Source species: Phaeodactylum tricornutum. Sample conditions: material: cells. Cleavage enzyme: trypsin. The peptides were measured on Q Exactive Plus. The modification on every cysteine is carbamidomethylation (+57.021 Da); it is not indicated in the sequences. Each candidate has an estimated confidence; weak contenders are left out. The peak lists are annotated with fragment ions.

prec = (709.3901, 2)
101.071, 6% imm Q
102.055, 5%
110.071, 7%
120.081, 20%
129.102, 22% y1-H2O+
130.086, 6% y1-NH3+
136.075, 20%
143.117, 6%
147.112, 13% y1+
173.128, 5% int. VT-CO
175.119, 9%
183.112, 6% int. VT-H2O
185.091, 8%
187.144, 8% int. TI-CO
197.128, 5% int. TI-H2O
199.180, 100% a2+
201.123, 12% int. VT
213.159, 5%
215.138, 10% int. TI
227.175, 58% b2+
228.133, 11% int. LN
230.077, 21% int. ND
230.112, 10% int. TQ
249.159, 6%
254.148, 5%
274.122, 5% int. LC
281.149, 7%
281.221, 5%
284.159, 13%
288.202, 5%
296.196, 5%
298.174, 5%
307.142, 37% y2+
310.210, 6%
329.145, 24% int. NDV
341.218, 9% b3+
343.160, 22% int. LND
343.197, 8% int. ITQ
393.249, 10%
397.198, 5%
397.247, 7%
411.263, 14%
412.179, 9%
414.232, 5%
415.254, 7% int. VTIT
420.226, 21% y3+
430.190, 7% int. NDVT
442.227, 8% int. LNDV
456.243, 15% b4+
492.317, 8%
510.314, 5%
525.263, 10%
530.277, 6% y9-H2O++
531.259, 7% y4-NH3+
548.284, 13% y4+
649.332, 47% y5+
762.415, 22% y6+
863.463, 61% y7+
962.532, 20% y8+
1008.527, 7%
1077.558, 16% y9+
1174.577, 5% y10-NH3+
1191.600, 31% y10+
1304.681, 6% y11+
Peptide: ILNDVTITQLCK
Certainty: firm, 99%
Mods: only the fixed ones | Chemical formula: C61H108N16O20S | Calculated mass: 1416.7647 Da | Error: +0.7 ppm | Explained intensity: 76% | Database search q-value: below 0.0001 | Source protein: porphobilinogen synthase (PTTT1_LOCUS27503, A0A8J9X5R7) | Position in protein: 135-146 | Organism: Phaeodactylum tricornutum | Order not fixed by the main ion series: none